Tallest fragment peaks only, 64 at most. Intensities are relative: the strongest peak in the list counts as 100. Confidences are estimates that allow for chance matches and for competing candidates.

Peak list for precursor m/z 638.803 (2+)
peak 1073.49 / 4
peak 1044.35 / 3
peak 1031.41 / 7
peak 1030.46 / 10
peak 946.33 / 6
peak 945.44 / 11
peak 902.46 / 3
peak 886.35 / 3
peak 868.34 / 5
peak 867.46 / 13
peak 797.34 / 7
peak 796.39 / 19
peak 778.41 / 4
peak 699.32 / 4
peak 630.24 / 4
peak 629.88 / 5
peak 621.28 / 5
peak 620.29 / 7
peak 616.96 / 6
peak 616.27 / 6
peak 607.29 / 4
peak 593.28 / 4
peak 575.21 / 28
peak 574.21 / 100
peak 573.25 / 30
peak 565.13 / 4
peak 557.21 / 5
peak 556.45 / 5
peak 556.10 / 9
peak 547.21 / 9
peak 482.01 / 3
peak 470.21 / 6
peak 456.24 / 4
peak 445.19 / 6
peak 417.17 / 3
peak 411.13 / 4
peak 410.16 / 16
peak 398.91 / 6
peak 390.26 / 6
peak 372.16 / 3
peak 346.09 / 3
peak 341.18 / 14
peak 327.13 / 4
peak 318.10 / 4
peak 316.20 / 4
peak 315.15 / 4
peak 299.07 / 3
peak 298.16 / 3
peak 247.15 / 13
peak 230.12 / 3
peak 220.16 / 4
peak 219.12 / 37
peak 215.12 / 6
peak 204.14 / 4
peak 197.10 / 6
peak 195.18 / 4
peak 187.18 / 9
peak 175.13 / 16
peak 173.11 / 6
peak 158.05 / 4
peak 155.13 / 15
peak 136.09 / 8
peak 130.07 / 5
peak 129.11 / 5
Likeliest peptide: M[Oxidation]VYAPTQEHGK
Certainty: firm
Mods: oxidation on M1
Elemental formula: C55H85N15O18S
Matched intensity: 34%
Backbone bonds with an ion: 7 of 10
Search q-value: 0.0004
Protein match: Phosphoenolpyruvate synthase (ppsA, P23538)
Protein positions: 267-277
Species: Escherichia coli
Measured neutral mass: 1275.591 Da
Residues the ladder does not order: M1-V2, T6-Q7, G10-K11
Interpreted peaks: 129.11: y(1)-H2O, 130.07: y(1)-NH3, 136.09: immonium Y, 187.18: y(2)-NH3, 204.14: y(2), 219.12: a(2), 247.15: b(2), 341.18: y(3), 410.16: b(3), 411.13: b(3) isotope, 470.21: y(4), 629.88: precursor-H2O++, 699.32: y(6), 778.41: y(7)-H2O, 796.39: y(7), 797.34: y(7) isotope, 867.46: y(8), 868.34: y(8) isotope, 1030.46: y(9), 1031.41: y(9) isotope, 1073.49: b(9)

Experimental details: Sampled organism(s): Escherichia coli. Experimental condition: material: cells. Digestion enzyme: trypsin. Acquisition was done on Orbitrap Fusion Lumos. Fragment m/z values are accurate only to about 0.5.